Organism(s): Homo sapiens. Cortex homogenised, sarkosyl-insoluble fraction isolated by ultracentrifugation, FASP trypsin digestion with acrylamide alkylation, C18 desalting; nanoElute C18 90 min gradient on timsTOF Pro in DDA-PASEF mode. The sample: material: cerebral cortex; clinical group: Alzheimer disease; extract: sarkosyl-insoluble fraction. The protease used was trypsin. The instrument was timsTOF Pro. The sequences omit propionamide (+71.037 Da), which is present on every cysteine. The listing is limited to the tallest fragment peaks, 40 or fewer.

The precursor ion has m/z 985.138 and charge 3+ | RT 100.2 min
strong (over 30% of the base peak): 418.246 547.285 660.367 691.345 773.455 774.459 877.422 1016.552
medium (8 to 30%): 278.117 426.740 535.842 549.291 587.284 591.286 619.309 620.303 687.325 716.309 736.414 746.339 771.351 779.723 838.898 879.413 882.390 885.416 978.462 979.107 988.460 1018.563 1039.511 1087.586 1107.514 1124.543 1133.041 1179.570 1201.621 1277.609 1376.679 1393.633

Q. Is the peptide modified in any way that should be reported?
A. Negative.

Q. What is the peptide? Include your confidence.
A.
1) SQLYQAWTEGLDWCNAGWLLEGSVR (99%)

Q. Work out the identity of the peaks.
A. 418.246 is y4, 547.285 is y5, 620.303 is b5, 660.367 is y6, 691.345 is b6, 773.455 is y7, 838.898 is y14^2, 877.422 is b7, 978.462 is b8, 988.460 is y17^2, 1016.552 is y9, 1087.586 is y10, 1107.514 is b9, 1201.621 is y11, 1277.609 is b11

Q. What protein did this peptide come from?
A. Hyaluronan and proteoglycan link protein 2 (HAPLN2, Q9GZV7), residues 181 to 205.